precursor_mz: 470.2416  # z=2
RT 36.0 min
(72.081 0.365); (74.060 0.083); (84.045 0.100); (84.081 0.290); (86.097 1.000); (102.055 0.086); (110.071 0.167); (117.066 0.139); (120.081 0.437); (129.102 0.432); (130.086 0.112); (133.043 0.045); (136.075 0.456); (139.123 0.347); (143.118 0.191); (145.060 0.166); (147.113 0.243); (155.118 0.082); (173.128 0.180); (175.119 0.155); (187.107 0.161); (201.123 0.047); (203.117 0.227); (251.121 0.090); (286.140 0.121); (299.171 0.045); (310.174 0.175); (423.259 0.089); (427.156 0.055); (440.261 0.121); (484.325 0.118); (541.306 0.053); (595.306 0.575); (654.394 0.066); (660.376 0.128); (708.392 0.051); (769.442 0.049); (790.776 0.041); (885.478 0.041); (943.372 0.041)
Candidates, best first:
* SGSIGDIYK [almost certain]
Modifications: none; Formula: C41H66N10O15; Precursor mass error: -2.4 ppm; Bonds covered: 6 of 8; Observed mass: 938.469 Da; Order taken from the database: S1-G2, G5-D6
Peak assignments:
K-NH3 immonium 84.08
L/I immonium 86.10
a2 117.07
y1-H2O 129.10
y1-NH3 130.09
Y immonium 136.08
b2 145.06
y1 147.11
int SI-CO 173.13
int SI 201.12
int IGD 286.14
y2 310.17
y3 423.26
y5 595.31
y6 708.39

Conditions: The analysed material came from Schistosoma mansoni. Sample details: material: esophageal fragment of adult worm; time: adult, 45 days after mouse infection. Enzyme: trypsin. The peptides were measured on Q Exactive HF.